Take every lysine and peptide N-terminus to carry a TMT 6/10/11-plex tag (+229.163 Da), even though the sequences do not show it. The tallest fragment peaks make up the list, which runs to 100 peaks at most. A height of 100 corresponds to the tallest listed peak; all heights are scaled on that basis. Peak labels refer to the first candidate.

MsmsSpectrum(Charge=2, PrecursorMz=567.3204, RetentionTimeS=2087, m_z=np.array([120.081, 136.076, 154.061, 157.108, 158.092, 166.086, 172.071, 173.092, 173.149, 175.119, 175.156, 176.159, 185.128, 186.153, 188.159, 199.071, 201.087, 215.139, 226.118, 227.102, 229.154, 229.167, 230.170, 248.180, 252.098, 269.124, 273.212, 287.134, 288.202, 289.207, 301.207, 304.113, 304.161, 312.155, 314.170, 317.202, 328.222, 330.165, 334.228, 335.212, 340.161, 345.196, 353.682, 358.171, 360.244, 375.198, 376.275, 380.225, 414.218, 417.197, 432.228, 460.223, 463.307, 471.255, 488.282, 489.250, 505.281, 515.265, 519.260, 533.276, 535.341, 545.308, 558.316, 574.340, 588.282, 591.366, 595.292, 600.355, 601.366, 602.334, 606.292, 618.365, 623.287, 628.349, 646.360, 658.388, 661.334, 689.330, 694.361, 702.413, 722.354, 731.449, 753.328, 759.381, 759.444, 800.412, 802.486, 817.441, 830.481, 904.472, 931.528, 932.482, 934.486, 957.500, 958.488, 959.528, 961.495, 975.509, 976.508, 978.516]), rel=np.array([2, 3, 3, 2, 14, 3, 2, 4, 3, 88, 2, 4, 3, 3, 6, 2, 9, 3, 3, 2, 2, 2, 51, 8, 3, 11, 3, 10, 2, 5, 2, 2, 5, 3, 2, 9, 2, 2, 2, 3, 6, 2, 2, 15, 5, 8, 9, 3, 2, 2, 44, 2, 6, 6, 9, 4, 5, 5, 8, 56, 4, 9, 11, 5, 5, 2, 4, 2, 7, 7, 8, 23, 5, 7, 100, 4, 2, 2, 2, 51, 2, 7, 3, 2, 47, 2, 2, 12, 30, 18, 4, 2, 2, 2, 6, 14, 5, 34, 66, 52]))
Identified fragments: 175.119 = y1 +R | 304.161 = y2 +E | 375.198 = y3 +A | 488.282 = y4 +I | 601.366 = y5 +I | 702.413 = y6 +T | 817.441 = y7 +D | 317.202 = b1 +S | 432.228 = b2 +D | 533.276 = b3 +T | 646.360 = b4 +I | 759.444 = b5 +I | 830.481 = b6 +A | 959.528 = b7 +E | 157.108 = y1-H2O | 158.092 = y1-NH3 | 287.134 = y2-NH3 | 358.171 = y3-NH3 | 471.255 = y4-NH3 | 800.412 = y7-NH3 | 414.218 = b2-H2O | 515.265 = b3-H2O | 628.349 = b4-H2O | 289.207 = a1 | 505.281 = a3 | 618.365 = a4 | 731.449 = a5 | 802.486 = a6 | 931.528 = a7 | 558.316 = p-H2O²⁺ | 173.092 = int. AE-CO | 185.128 = int. IA | 201.087 = int. AE | 215.139 = int. TI | 312.155 = int. DTI-H2O | 314.170 = int. IAE | 328.222 = int. TII | 330.165 = int. DTI | 230.170 = intact tag
Proposed peptide: SDTIIAER - very high, 99%
PTMs: only the fixed ones
Chemical formula: C45[13C]4H85N12[15N]O17
Theoretical neutral mass: 1132.6291 Da
Error: -2.5 ppm
Intensity explained: 64%
Backbone bonds with an ion: 7 of 7
Stretches of unproven order: none

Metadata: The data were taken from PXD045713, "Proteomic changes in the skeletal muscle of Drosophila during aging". The sample was sourced from Drosophila melanogaster. The sample: run type: fraction series; strain: w1118; material: thorax (skeletal muscle), male; mixed conditions: age 1 week and 8 weeks; fraction: 2. The peptides come from proteins digested with trypsin. Tandem mass spectra were obtained on Orbitrap Fusion by means of HCD fragmentation.